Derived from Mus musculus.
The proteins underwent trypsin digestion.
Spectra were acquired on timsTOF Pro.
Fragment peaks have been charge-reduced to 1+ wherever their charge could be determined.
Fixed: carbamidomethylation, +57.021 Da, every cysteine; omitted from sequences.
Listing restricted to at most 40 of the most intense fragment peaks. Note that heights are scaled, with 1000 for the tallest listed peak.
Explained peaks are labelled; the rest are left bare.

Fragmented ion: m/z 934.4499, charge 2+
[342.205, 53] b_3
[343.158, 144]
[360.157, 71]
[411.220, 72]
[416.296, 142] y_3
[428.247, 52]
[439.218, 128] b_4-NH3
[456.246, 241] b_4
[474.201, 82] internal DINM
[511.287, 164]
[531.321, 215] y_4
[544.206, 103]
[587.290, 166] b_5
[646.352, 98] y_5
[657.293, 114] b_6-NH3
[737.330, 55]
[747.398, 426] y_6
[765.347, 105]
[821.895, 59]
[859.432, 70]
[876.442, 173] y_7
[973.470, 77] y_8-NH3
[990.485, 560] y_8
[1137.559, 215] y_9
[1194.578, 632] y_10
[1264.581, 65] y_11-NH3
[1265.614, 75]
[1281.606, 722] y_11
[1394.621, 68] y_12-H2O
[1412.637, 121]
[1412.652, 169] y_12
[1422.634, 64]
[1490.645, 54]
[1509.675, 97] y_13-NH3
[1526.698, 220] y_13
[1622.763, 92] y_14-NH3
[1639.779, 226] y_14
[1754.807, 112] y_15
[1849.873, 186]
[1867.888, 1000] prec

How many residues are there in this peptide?
16 residues.

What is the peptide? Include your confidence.
1) IDINMSGFNETDDLKR	99%

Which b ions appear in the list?
b3, b4 and b5.

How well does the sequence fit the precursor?
We calculate m/z 934.4464, so the error is +3.8 ppm.